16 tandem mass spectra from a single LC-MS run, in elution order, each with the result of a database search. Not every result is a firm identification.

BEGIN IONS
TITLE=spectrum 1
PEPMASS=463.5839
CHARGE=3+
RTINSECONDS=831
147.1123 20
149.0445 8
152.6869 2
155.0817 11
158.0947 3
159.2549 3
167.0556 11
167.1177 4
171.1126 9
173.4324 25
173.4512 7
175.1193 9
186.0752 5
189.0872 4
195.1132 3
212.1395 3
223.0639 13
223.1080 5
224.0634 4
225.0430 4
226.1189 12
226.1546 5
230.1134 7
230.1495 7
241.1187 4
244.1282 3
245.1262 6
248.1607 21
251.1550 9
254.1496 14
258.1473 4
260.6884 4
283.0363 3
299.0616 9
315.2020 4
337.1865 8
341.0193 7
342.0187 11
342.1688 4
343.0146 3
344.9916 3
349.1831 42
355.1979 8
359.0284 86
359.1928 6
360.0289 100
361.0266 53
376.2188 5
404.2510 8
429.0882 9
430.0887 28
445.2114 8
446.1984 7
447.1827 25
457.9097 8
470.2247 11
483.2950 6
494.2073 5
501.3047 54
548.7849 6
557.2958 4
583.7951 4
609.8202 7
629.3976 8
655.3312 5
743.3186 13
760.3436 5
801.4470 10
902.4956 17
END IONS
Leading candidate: (ac)-KSTQTGDKPGVTK 90%
Peak assignments:
  147.1123 y1
  171.1126 b1
  230.1495 a2
  241.1187 b2-NH3
  244.1282 b4(2+)
  248.1607 y2
  251.1550 y5(2+)
  254.1496 internal PGV
  258.1473 b2
  315.2020 y6(2+)
  342.1688 b3-NH3
  355.1979 internal PGVT
  359.1928 b3
  404.2510 y4
  457.9097 precursor-NH3(3+)
  470.2247 b4-NH3
  483.2950 y5-H2O
  501.3047 y5
  557.2958 y11-H2O(2+)
  609.8202 y12(2+)
  629.3976 y6
  743.3186 b7-NH3
  760.3436 b7
  801.4470 y8
  902.4956 y9

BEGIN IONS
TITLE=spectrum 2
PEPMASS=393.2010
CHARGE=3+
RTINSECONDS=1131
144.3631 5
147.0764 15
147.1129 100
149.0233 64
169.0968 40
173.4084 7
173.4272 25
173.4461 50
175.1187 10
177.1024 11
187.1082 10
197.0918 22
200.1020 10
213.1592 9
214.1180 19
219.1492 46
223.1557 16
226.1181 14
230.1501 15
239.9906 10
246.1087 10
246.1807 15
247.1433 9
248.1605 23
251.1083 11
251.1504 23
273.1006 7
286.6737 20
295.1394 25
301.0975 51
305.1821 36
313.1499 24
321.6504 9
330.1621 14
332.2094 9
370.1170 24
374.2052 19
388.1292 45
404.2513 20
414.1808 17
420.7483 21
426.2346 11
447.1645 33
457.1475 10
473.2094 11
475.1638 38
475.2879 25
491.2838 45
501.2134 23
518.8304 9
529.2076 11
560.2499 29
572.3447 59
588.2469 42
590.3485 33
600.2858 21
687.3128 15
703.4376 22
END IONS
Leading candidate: SSM(diox)HLVVSGTK 85% / another sequence or form 15%
Peak assignments:
  147.0764 a2
  147.1129 y1
  230.1501 y2-H2O
  246.1087 internal SGT
  248.1605 y2
  286.6737 y6-H2O(2+)
  305.1821 y3
  370.1170 internal SM(diox)H-H2O
  374.2052 y4-H2O
  388.1292 internal SM(diox)H
  414.1808 internal M(diox)HL
  420.7483 y8(2+)
  447.1645 a4
  457.1475 b4-H2O
  475.1638 b4
  491.2838 y5
  501.2134 internal SM(diox)HL
  560.2499 a5
  572.3447 y6-H2O
  588.2469 b5
  590.3485 y6
  687.3128 b6
  703.4376 y7

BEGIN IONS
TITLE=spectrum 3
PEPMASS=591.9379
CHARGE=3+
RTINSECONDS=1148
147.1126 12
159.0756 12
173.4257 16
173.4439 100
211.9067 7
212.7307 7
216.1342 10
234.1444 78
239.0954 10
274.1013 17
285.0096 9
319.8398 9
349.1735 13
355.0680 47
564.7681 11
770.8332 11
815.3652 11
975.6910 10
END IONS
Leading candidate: TGDDKEVRDYVM(ox)N(deam)SK 90%
Peak assignments:
  147.1126 y1
  159.0756 b2
  216.1342 y2-H2O
  234.1444 y2
  274.1013 b3
  349.1735 y3
  564.7681 y9(2+)
  770.8332 b13(2+)

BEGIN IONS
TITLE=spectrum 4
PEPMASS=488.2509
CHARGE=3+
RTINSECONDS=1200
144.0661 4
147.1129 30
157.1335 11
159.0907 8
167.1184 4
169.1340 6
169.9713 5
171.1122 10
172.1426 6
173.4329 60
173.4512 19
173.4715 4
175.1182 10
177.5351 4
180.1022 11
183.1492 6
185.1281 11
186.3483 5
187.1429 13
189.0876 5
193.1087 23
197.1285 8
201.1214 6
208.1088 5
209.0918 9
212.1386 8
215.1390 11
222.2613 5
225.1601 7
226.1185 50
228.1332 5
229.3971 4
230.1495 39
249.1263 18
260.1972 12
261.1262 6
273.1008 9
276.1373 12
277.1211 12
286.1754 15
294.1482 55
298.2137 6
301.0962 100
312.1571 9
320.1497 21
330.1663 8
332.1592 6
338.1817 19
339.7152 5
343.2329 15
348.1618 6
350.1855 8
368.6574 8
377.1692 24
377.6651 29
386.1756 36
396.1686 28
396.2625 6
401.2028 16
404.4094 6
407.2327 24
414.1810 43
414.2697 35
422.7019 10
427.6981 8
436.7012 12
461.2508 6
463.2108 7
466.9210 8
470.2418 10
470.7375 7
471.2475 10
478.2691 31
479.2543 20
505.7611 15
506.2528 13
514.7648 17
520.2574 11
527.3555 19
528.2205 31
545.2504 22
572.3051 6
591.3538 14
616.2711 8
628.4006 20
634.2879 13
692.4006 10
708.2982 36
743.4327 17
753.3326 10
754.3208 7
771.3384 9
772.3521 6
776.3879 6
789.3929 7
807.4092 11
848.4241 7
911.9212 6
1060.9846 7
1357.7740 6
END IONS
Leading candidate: HM(diox)INKDTLAIM(ox)K 85% / another sequence or form 15%
Peak assignments:
  147.1129 y1
  230.1495 y2-CH4SO
  273.1008 a2
  276.1373 y2-H2O
  277.1211 y2-NH3
  286.1754 internal TLA
  294.1482 y2
  298.2137 internal LAI
  301.0962 b2
  312.1571 internal DTL-H2O
  320.1497 b5-NH3(2+)
  330.1663 internal DTL
  343.2329 y3-CH4SO
  377.1692 b6-H2O(2+)
  377.6651 b6-NH3(2+)
  386.1756 b6(2+)
  396.1686 b3-H2O
  401.2028 internal DTLA
  407.2327 y3
  414.1810 b3
  414.2697 y4-CH4SO
  427.6981 b7-H2O(2+)
  436.7012 b7(2+)
  466.9210 precursor-CH4SO(3+)
  478.2691 y4
  527.3555 y5-CH4SO
  528.2205 b4
  591.3538 y5
  628.4006 y6-CH4SO
  692.4006 y6
  743.4327 y7-CH4SO
  753.3326 b6-H2O
  754.3208 b6-NH3
  771.3384 b6

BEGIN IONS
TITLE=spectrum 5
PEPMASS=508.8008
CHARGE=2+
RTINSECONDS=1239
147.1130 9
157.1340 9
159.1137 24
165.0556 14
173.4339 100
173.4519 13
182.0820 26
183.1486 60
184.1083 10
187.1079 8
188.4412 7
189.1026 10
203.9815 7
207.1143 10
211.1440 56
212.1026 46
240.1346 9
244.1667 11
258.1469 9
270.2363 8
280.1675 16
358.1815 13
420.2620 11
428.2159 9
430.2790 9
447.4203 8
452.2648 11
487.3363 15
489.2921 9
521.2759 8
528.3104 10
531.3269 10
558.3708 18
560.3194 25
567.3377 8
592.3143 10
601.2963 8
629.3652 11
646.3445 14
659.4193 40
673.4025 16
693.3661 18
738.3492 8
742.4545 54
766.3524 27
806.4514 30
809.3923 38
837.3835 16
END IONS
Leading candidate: (+26)-LAM(ox)TAAIRK 80% / another sequence or form 20%
Peak assignments:
  147.1130 y1
  183.1486 a2
  211.1440 b2
  244.1667 y4(2+)
  358.1815 b3
  487.3363 y4
  558.3708 y5
  601.2963 b6
  659.4193 y6
  742.4545 y7-CH4SO
  806.4514 y7

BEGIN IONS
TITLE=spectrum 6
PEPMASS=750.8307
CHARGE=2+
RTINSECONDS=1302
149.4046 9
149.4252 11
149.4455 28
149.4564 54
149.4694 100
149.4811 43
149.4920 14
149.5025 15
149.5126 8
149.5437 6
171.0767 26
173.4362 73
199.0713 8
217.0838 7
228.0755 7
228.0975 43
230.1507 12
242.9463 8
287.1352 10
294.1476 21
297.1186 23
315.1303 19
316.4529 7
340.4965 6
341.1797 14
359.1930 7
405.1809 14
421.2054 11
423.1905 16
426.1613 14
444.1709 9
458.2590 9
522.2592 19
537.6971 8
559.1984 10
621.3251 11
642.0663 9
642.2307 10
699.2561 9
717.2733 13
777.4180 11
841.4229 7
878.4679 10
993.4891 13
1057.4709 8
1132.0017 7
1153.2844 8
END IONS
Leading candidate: (+26)-SGGSEDTGYVVEM(ox)K 90%
Peak assignments:
  171.0767 b2
  228.0975 b3
  230.1507 y2-CH4SO
  287.1352 a4
  294.1476 y2
  297.1186 b4-H2O
  315.1303 b4
  359.1930 y3-CH4SO
  405.1809 y3-H2O
  421.2054 y7(2+)
  423.1905 y3
  426.1613 b5-H2O
  444.1709 b5
  458.2590 y4-CH4SO
  522.2592 y4
  559.1984 b6
  621.3251 y5
  642.2307 b7-H2O
  699.2561 b8-H2O
  717.2733 b8
  777.4180 y7-CH4SO
  841.4229 y7
  993.4891 y9-CH4SO
  1057.4709 y9

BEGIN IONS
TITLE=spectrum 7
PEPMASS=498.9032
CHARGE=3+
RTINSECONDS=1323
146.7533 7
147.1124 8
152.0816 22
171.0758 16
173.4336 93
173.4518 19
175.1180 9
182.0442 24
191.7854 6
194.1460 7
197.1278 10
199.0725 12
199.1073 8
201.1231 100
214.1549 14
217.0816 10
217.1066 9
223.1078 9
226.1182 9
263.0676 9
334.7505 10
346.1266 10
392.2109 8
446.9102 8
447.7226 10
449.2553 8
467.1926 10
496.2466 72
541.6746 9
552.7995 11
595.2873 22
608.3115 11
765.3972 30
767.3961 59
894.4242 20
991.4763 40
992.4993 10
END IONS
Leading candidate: DM(ox)QIPEGIKM(diox)ER 90%
Peak assignments:
  175.1180 y1
  199.0725 b2-CH4SO
  263.0676 b2
  447.7226 y7(2+)
  467.1926 y3
  496.2466 y8(2+)
  552.7995 y9(2+)
  595.2873 y4
  608.3115 y10-NH3(2+)
  765.3972 y6
  894.4242 y7
  991.4763 y8

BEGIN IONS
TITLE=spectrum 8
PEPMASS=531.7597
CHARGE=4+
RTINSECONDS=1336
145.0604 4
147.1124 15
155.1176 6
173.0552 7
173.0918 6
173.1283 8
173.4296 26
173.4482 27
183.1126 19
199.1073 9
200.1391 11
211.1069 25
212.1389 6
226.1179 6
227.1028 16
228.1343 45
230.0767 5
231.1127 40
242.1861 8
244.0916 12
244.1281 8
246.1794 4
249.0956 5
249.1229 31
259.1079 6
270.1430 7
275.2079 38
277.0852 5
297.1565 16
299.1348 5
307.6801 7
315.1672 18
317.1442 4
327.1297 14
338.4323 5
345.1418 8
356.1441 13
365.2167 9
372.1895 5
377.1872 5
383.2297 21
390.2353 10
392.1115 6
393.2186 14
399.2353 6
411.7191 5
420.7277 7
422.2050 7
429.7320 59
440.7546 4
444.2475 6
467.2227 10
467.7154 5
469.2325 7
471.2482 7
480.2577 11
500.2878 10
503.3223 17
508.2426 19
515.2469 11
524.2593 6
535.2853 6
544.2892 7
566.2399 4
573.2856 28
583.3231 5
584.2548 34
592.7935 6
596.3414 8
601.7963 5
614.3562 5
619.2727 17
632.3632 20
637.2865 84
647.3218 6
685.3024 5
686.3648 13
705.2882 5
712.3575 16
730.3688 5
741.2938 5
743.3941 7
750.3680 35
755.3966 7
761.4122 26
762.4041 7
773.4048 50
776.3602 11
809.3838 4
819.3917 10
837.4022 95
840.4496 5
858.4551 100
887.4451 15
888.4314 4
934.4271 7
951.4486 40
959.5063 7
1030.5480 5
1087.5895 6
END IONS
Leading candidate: EFLKM(ox)EQN(deam)GATPEELDKK 90%
Peak assignments:
  147.1124 y1
  244.0916 internal N(deam)GA
  249.1229 a2
  259.1079 b2-H2O
  270.1430 internal ATP
  275.2079 y2
  307.6801 y5-H2O(2+)
  345.1418 internal N(deam)GAT
  356.1441 internal PEE
  372.1895 b3-H2O
  390.2353 y3
  420.7277 y7-H2O(2+)
  429.7320 y7(2+)
  469.2325 internal PEEL
  471.2482 y8-H2O(2+)
  480.2577 y8(2+)
  500.2878 b4-H2O
  503.3223 y4
  535.2853 y10-H2O(2+)
  544.2892 y10(2+)
  584.2548 internal PEELD
  592.7935 y11-H2O(2+)
  601.7963 y11(2+)
  614.3562 y5-H2O
  632.3632 y5
  647.3218 b5-H2O
  712.3575 internal PEELDK
  743.3941 y6-H2O
  761.4122 y6
  776.3602 b6-H2O
  840.4496 y7-H2O
  858.4551 y7
  959.5063 y8
  1030.5480 y9

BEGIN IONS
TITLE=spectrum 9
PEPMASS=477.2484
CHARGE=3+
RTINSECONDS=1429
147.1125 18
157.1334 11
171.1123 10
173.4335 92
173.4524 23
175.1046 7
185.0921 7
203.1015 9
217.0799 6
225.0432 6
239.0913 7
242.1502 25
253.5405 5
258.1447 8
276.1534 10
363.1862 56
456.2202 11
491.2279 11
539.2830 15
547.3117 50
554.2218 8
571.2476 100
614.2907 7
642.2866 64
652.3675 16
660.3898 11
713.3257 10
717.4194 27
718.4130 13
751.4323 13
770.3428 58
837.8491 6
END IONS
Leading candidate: (ac)-RAADDAAGLAISEK 85% / another sequence or form 15%
Peak assignments:
  147.1125 y1
  171.1123 internal GL
  217.0799 internal SE
  242.1502 internal AGL
  258.1447 y2-H2O
  276.1534 y2
  363.1862 y3
  456.2202 b4
  547.3117 y5
  554.2218 b5-NH3
  571.2476 b5
  614.2907 a6
  642.2866 b6
  660.3898 y6
  713.3257 b7
  717.4194 y7
  770.3428 b8

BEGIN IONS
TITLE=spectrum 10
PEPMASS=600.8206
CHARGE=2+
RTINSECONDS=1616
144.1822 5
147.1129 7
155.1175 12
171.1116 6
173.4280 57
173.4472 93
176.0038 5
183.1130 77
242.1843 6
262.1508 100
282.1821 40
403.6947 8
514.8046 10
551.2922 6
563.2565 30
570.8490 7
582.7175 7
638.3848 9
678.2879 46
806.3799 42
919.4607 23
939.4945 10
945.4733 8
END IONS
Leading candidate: (+26)-VGVIKDWDSR 75% / another sequence or form 25%
Peak assignments:
  155.1175 a2
  183.1130 b2
  242.1843 internal IK
  262.1508 y2
  282.1821 b3
  403.6947 y6(2+)
  563.2565 y4
  638.3848 b6
  678.2879 y5
  806.3799 y6
  919.4607 y7
  939.4945 b8

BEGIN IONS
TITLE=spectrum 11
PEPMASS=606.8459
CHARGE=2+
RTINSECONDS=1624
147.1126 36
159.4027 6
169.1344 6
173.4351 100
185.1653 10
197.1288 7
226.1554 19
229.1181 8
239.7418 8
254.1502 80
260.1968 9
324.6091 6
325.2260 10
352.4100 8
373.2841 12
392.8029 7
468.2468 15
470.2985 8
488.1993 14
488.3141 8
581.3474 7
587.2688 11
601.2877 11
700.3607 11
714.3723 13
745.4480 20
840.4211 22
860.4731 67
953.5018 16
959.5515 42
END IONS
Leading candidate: (+26)-GGLVDEKDLLK 90%
Peak assignments:
  147.1126 y1
  226.1554 a3
  229.1181 internal DL
  254.1502 b3
  260.1968 y2
  373.2841 y3
  468.2468 b5
  470.2985 y4-H2O
  488.1993 internal DEKD
  488.3141 y4
  745.4480 y6
  840.4211 b8
  860.4731 y7
  953.5018 b9
  959.5515 y8

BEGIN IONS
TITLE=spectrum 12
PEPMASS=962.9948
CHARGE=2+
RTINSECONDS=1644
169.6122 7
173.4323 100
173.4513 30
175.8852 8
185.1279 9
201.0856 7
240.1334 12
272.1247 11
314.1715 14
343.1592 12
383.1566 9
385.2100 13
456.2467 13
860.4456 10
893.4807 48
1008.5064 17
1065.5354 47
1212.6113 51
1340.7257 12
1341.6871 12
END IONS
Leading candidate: IAEAAEKFGN(deam)GQLAFTTR 90%
Peak assignments:
  185.1279 b2
  201.0856 internal AE
  272.1247 internal AEA
  314.1715 b3
  343.1592 internal AEAA
  385.2100 b4
  456.2467 b5
  860.4456 b8
  893.4807 y8
  1008.5064 y9
  1065.5354 y10
  1212.6113 y11

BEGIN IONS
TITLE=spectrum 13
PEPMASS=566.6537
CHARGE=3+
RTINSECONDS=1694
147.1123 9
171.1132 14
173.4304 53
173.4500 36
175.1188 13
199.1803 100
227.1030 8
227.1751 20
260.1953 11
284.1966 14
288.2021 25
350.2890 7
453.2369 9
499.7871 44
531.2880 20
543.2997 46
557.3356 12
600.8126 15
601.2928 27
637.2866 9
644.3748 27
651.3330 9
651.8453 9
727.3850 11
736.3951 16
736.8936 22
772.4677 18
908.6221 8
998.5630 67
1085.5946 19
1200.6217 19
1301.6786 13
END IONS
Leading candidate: IIGLTN(deam)SPEKLNEIR 99%
Peak assignments:
  171.1132 internal IG
  175.1188 y1
  199.1803 a2
  227.1030 internal PE
  227.1751 b2
  284.1966 b3
  288.2021 y2
  499.7871 y8(2+)
  531.2880 y4
  543.2997 y9(2+)
  600.8126 y10(2+)
  644.3748 y5
  651.3330 y11(2+)
  727.3850 y13-H2O(2+)
  736.3951 y13(2+)
  736.8936 y13(2+) isotope
  772.4677 y6
  998.5630 y8
  1085.5946 y9
  1200.6217 y10
  1301.6786 y11

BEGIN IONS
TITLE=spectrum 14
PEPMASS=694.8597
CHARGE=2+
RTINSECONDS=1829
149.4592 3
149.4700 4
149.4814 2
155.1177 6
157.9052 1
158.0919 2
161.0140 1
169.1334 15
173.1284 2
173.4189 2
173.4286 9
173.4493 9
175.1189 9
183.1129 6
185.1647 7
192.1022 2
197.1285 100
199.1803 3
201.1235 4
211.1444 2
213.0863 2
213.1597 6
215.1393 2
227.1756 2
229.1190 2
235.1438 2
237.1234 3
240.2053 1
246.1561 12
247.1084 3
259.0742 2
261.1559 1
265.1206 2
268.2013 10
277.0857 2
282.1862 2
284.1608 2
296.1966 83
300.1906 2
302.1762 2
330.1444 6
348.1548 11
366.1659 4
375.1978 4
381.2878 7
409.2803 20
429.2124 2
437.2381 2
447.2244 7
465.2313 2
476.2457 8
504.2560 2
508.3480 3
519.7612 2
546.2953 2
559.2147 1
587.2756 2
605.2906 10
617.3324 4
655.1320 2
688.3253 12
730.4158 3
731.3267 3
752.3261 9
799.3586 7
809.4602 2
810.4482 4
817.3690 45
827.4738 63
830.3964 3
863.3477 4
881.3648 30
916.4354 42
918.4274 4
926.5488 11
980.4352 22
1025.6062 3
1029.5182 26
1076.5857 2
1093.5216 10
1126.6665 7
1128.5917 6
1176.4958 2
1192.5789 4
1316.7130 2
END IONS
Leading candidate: (+26)-IGVLVEM(ox)ETEAR 90%
Peak assignments:
  158.0919 y1-NH3
  169.1334 a2
  175.1189 y1
  185.1647 internal VL-CO
  197.1285 b2
  201.1235 internal VE-CO
  213.1597 internal VL
  229.1190 internal VE
  246.1561 y2
  259.0742 internal EM(ox)-H2O
  268.2013 a3
  277.0857 internal EM(ox)
  296.1966 b3
  375.1978 y3
  381.2878 a4
  409.2803 b4
  476.2457 y4
  508.3480 b5
  587.2756 y5-H2O
  605.2906 y5
  688.3253 y6-CH4SO
  752.3261 y6
  817.3690 y7-CH4SO
  863.3477 y7-H2O
  881.3648 y7
  916.4354 y8-CH4SO
  980.4352 y8
  1029.5182 y9-CH4SO
  1093.5216 y9
  1128.5917 y10-CH4SO
  1192.5789 y10

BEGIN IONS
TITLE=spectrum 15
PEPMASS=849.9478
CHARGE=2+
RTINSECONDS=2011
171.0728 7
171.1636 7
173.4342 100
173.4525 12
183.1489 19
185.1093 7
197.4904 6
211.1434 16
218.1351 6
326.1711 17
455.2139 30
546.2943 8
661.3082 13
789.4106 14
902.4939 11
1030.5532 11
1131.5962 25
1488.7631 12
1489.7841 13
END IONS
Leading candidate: (+26)-IADELTQLKDEIER 85% / another sequence or form 15%
Peak assignments:
  183.1489 a2
  211.1434 b2
  326.1711 b3
  455.2139 b4
  546.2943 y4
  661.3082 y5
  789.4106 y6
  902.4939 y7
  1030.5532 y8
  1131.5962 y9
  1488.7631 y12

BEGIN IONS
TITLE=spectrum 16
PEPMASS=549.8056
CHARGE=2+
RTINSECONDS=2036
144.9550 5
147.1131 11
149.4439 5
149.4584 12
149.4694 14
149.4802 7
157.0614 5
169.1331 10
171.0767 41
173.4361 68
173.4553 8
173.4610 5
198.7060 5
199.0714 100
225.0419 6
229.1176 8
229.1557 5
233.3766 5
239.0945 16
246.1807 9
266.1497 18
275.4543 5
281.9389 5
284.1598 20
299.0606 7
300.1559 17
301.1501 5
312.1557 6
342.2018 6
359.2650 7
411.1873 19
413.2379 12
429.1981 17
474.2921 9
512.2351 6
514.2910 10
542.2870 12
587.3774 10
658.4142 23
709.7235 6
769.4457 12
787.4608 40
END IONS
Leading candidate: (+26)-DGIEALDLVK 85% / another sequence or form 15%
Peak assignments:
  147.1131 y1
  171.0767 a2
  199.0714 b2
  229.1176 internal LD
  229.1557 y2-NH3
  246.1807 y2
  284.1598 a3
  300.1559 internal GIE
  312.1557 b3
  342.2018 internal LDL
  359.2650 y3
  413.2379 internal ALDL
  429.1981 internal EALD
  474.2921 y4
  512.2351 b5
  587.3774 y5
  658.4142 y6
  769.4457 y7-H2O
  787.4608 y7

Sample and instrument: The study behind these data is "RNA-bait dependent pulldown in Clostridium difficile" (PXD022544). The sample was sourced from Clostridioides difficile 630. Sample details: strain: 630; material: cell lysate; extract: RNA-bait pull-down eluate (streptavidin beads). Proteins were digested with trypsin. The measurements used Orbitrap Fusion as the mass spectrometer and HCD for fragmentation.